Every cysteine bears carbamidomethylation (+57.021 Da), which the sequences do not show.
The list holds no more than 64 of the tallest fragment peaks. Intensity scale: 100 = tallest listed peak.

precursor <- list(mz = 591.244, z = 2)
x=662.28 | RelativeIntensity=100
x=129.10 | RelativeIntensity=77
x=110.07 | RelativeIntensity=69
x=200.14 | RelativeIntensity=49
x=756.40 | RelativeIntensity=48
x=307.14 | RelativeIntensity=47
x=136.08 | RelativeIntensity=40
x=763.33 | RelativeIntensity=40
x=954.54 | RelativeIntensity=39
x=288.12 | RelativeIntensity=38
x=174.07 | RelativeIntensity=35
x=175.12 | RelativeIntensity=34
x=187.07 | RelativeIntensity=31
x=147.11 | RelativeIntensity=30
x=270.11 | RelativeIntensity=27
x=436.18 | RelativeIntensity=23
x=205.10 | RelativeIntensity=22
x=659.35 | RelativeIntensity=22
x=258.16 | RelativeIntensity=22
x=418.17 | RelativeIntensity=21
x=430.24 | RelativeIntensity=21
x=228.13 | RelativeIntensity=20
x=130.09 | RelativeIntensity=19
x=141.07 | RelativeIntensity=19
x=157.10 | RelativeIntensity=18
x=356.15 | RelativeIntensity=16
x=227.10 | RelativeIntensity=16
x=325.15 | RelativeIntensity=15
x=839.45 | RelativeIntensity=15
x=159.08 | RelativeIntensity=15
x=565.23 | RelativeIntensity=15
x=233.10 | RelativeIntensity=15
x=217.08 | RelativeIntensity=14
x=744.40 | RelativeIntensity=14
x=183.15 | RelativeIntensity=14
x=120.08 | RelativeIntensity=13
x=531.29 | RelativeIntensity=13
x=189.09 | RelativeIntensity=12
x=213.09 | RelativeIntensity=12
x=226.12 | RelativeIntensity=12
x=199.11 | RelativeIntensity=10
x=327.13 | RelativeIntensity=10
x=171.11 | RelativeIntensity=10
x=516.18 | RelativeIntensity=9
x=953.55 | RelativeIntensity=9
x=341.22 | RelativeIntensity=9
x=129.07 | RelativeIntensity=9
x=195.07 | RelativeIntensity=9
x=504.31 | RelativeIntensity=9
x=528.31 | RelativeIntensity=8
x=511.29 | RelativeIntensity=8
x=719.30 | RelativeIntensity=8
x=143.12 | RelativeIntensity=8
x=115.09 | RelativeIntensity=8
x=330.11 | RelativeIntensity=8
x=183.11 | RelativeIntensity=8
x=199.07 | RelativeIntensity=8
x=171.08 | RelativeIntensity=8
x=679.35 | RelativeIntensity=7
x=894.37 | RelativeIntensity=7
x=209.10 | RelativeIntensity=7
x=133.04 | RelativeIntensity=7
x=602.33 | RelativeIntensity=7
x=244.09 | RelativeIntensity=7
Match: ADTMTPEECK
Certainty: 99%
Modified residues: only the fixed ones
Chemical formula: C46H76N12O20S2
Calculated mass: 1180.4740 Da
Share of listed intensity explained: 40%
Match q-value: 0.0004
Precursor neutral mass: 1180.473 Da
Order taken from the database: A1-D2
Fragment matches: 129.10: y1-H2O+ | 130.09: y1-NH3+ | 133.04: immonium C(cam) | 147.11: y1+ | 159.08: a2+ | 187.07: b2+ | 270.11: b3-H2O+ | 288.12: b3+ | 307.14: y2+ | 356.15: int. PEE | 418.17: y3-H2O+ | 436.18: y3+ | 516.18: int. PEEC | 565.23: y4+ | 662.28: y5+ | 763.33: y6+ | 894.37: y7+

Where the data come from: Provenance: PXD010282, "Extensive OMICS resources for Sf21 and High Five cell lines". The study's record names Spodoptera frugiperda and Trichoplusia ni. Conditions of this sample: strain: Sf21; material: cells; extract: tryptic peptides, high pH reversed-phase prefractionated; method: MaxQuant Andromeda peak list, HCD FTMS. The proteins were cleaved with trypsin. The peak lists were processed by MaxQuant, which moves fragments of known charge to their 1+ m/z.